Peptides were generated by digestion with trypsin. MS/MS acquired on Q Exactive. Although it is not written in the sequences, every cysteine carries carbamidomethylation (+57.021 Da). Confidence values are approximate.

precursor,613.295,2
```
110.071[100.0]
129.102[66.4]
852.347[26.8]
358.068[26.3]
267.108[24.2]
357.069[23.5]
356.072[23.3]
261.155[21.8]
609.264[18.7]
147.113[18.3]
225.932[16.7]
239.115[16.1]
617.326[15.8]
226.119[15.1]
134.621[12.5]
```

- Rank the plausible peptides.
  HENLDNEINK
Probability correct: 99%

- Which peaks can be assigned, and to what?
  110.07 -> imm H, 129.10 -> y1-H2O, 147.11 -> y1, 239.12 -> a2, 261.16 -> y2, 267.11 -> b2, 609.26 -> b5, 617.33 -> y5, 852.35 -> b7